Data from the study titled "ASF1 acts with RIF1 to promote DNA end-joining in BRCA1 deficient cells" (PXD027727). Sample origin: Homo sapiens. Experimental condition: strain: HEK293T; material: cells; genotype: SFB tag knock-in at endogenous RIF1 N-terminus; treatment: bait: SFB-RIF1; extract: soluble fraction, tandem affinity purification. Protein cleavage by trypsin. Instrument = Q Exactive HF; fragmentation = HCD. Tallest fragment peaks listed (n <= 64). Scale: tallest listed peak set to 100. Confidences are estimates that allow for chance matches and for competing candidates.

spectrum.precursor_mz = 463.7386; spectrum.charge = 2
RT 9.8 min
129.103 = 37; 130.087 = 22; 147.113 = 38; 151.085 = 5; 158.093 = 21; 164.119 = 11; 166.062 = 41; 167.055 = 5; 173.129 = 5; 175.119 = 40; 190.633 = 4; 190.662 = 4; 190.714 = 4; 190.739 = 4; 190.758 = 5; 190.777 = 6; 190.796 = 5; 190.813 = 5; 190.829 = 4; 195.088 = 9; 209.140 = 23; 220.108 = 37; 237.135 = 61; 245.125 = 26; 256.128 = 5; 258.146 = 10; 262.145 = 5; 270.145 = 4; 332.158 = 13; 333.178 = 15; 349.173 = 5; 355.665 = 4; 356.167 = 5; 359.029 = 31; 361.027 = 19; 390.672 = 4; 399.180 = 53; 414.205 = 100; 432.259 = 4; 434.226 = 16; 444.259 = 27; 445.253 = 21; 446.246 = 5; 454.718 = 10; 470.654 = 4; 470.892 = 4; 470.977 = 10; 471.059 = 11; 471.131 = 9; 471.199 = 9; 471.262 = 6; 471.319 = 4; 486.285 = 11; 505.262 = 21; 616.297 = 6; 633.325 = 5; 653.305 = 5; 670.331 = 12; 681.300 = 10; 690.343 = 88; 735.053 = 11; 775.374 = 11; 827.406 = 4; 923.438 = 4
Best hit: VHGQATGEK
Confidence: 99%
Not ruled out: none in contention
Modified residues: none | Calculated monoisotopic mass: 925.4617 Da | Matched intensity: 44% | Bond coverage: 7 of 8 | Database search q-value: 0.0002 | Source protein: Leucine--tRNA ligase, mitochondrial (LARS2, Q15031) | Position in protein: 287-295 | Species: Homo sapiens
Identified fragments:
  414.205 y8²⁺
  690.343 y7
  237.135 b2
  147.113 y1
  129.103 y1-H2O
  209.140 a2
  130.087 y1-NH3
  505.262 y5
  434.226 y4
  333.178 y3
  258.146 y2-H2O
  616.297 y6-NH3
  633.325 y6
  827.406 y8